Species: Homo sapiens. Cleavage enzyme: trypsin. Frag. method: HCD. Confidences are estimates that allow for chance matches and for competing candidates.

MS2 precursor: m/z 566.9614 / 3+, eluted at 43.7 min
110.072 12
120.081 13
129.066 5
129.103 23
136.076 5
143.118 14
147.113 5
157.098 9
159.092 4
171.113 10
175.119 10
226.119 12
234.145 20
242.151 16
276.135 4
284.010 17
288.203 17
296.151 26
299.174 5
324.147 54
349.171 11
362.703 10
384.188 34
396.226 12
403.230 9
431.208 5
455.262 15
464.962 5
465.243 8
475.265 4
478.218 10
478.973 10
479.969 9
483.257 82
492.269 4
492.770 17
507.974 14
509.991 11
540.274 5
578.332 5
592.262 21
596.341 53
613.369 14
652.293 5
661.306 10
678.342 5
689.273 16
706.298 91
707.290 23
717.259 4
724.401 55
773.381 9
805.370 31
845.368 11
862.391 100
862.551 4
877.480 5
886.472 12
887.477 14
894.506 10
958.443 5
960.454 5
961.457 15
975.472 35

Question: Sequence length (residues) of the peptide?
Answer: It contains 16 residues.

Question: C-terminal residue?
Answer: Lysine, i.e. K.

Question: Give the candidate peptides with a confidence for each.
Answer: SPQAVLQLGVNNEDSK
Estimated confidence: 99%

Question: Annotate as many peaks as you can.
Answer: [(147.113, "y1+ +K"), (234.145, "y2+ +S"), (349.171, "y3+ +D"), (478.218, "y4+ +E"), (592.262, "y5+ +N"), (706.298, "y6+ +N"), (805.370, "y7+ +V"), (862.391, "y8+ +G"), (975.472, "y9+ +L"), (384.188, "b4+"), (483.257, "b5+ +V"), (596.341, "b6+ +L"), (724.401, "b7+ +Q"), (894.506, "b9+ +LG"), (129.103, "y1-H2O+"), (689.273, "y6-NH3+"), (845.368, "y8-NH3+"), (958.443, "y9-NH3+"), (465.243, "b5-H2O+"), (578.332, "b6-H2O+"), (877.480, "b9-NH3+"), (157.098, "a2+"), (455.262, "a5+"), (143.118, "int(AV-CO)"), (171.113, "int(AV)"), (226.119, "int(PQ)"), (242.151, "int(LQ)"), (299.174, "int(QAV)"), (396.226, "int(PQAV)")]

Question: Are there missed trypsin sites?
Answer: None.

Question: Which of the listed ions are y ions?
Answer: y1, y2, y3, y4, y5, y6, y7, y8 and y9.

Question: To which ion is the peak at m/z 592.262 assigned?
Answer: The m/z 592.262 peak is y5+, meaning the last 5 residues (NEDSK), charge 1+.

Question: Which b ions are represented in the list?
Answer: b4, b5, b6, b7 and b9.